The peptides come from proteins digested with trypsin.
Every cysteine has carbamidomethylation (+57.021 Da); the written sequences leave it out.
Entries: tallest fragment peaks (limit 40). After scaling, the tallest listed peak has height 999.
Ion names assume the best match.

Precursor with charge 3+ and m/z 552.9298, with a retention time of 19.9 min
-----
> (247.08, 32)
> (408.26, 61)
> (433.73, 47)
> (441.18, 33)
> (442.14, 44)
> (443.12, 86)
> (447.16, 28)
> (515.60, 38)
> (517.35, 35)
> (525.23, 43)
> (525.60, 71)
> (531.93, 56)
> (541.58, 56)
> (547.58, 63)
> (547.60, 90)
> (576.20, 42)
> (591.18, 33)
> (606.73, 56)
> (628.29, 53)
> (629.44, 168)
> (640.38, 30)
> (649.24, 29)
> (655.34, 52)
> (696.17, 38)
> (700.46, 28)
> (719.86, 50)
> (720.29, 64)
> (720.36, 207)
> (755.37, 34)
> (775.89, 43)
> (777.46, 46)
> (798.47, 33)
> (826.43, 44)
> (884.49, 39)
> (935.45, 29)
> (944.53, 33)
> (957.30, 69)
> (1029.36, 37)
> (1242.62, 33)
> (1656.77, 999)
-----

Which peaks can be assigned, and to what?
629.44 [y(6)] | 700.46 [y(7) +A] | 408.26 [y(8)++ +D] | 944.53 [y(9) +E] | 655.34 [y(12)++ +DSY] | 719.86 [y(13)++ +E] | 755.37 [y(14)++ +A] | 957.30 [b(8)] | 798.47 [y(8)-NH3] | 649.24 [b(6)-CH4SO] | 1656.77 [p]

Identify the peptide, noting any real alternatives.
M[Oxidation]AEDSYEDAIAGLKK (secure)

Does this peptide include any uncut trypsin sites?
Cleavage did not occur after K14; the total is 1.

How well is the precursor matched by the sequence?
The error is -2.2 ppm relative to the theoretical m/z of 552.9310.

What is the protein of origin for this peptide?
Carbonic anhydrase (LOC104249330, A0A1U7YXZ6, Nicotiana sylvestris), residues 24 to 38.

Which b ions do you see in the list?
b8.